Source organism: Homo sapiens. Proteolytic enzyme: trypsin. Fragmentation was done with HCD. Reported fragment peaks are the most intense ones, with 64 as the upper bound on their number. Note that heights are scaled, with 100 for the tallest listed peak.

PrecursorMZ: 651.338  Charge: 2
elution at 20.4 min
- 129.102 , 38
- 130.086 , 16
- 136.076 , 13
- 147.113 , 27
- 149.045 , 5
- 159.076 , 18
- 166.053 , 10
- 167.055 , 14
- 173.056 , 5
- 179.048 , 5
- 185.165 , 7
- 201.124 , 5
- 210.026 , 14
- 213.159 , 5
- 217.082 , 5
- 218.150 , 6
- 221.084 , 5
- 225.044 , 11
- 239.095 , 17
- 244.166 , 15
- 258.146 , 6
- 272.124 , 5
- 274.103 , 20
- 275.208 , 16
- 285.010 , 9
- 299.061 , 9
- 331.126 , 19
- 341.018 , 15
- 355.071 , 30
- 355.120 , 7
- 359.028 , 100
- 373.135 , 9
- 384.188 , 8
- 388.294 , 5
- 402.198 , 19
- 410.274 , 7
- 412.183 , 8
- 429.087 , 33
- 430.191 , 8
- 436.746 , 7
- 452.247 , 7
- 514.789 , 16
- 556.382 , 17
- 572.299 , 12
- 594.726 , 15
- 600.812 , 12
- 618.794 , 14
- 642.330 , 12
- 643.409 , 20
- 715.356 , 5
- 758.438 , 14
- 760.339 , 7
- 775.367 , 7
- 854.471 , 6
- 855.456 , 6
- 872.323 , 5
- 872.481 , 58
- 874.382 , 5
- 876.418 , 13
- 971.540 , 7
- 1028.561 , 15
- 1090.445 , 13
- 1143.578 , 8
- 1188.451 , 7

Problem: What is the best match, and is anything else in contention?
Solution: TGDGVNDSPALKK - near certain

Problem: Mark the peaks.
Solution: 129.102 = y1-H2O, 130.086 = y1-NH3, 147.113 = y1, 159.076 = b2, 272.124 = int. DGV, 274.103 = b3, 275.208 = y2, 331.126 = b4, 388.294 = y3, 402.198 = a5, 410.274 = int. PALK, 412.183 = b5-H2O, 430.191 = b5, 436.746 = y8^2+, 514.789 = y10^2+, 556.382 = y5, 572.299 = y11^2+, 600.812 = y12^2+, 642.330 = parent-H2O^2+, 643.409 = y6, 758.438 = y7, 854.471 = y8-H2O, 855.456 = y8-NH3, 872.481 = y8, 971.540 = y9, 1028.561 = y10, 1143.578 = y11

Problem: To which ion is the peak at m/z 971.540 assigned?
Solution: m/z 971.540 is due to y9, that is, the last 9 residues (VNDSPALKK), charge 1+.

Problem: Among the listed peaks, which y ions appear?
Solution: y1, y2, y3, y5, y6, y7, y8, y9, y10, y11 and y12.

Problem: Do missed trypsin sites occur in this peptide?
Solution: 1: after K12.